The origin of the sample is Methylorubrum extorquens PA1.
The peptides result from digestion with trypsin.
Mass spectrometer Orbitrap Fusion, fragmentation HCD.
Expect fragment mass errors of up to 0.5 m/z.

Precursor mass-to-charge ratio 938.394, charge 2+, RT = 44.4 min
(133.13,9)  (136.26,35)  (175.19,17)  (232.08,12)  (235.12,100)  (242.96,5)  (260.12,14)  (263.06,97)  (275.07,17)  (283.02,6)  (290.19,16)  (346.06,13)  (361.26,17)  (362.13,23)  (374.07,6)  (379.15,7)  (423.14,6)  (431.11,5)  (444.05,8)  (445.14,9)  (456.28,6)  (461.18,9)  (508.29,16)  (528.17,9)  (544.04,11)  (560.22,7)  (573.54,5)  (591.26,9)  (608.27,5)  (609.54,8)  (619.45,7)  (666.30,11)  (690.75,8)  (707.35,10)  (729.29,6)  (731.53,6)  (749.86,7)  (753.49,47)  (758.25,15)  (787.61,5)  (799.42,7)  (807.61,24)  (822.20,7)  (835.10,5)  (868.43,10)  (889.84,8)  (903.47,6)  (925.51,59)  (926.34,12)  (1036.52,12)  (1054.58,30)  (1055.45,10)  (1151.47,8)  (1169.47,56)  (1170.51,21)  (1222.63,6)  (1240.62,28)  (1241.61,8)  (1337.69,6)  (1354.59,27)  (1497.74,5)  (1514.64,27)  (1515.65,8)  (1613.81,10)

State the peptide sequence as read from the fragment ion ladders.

For the precursor at m/z 938.394 in charge state 2+, the neutral mass is 1874.773 Da.

Take water plus a proton (19.018) as the start and read the y series from the C-terminus:
y1 175.19: +156.17 = R
y2 290.19: +115.00 = D
y3 361.26: +71.07 = A
y4 508.29: +147.03 = F
y5 609.54: +101.25 = T
y6 666.30: +56.76 = G
y7 753.49: +87.19 = S
y8 868.43: +114.94 = D
y9 925.51: +57.08 = G
y10 1054.58: +129.07 = E
y11 1169.47: +114.89 = D
y12 1240.62: +71.15 = A
y13 1354.59: +113.97 = N
y14 1514.64: +160.05 = C(+57.02)
y15 1613.81: +99.17 = V
MH+ exceeds the last y ion by 261.97, corresponding to a gap that fits D + F, or D + M(+15.99), or M + M, or V + Y (order open)

Start at 1.007 (a proton) and follow the b series from the N-terminus:
b2 263.06: +262.05 = a gap that fits D + F, or D + M(+15.99), or M + M, or V + Y (order open)
b3 362.13: +99.07 = V
b 707.35: +345.22 = residues not identified by this step
b 822.20: +114.85 = D

Partial sequence: [gap 262.05]VC[Carbamidomethyl]NADEGDSGTFADR.

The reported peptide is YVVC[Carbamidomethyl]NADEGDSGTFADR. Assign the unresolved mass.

The gap of 262.05 is YV, calculated 262.132.
Whole peptide: calculated 1874.774 Da, measured 1874.773.

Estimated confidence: 99%
Peaks accounted for: 175.19 is y1, 235.12 is a2, 263.06 is b2, 290.19 is y2, 361.26 is y3, 362.13 is b3, 508.29 is y4, 528.17 is y10++, 591.26 is y5-H2O, 608.27 is a5, 609.54 is y5, 619.45 is b5-NH3, 666.30 is y6, 707.35 is b6, 753.49 is y7, 758.25 is y14++, 807.61 is y15++, 822.20 is b7, 868.43 is y8, 925.51 is y9, 926.34 is y9 iso1, 1036.52 is y10-H2O, 1054.58 is y10, 1055.45 is y10 iso1, 1151.47 is y11-H2O, 1169.47 is y11, 1170.51 is y11 iso1, 1222.63 is y12-H2O, 1240.62 is y12, 1241.61 is y12 iso1, 1337.69 is y13-NH3, 1354.59 is y13, 1514.64 is y14, 1613.81 is y15